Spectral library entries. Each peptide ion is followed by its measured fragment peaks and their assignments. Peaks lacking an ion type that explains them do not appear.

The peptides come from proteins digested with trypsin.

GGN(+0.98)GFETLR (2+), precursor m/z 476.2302
74.060 (7) (imm(T));
84.044 (6) (imm(E-18));
86.096 (76) (imm(L/I));
87.055 (44) (a2);
102.055 (12) (imm(E));
115.050 (66) (b2);
120.081 (94) (imm(F));
158.092 (20) (y1-17);
175.119 (47) (y1);
212.066 (5) (b3-18);
230.077 (35) (b3);
287.098 (6) (b4);
288.203 (17) (y2);
389.250 (51) (y3);
500.283 (18) (y4-18);
518.294 (100) (y4);
665.358 (20) (y5);
722.381 (41) (y6);
837.407 (7) (y7)
How sure: 99%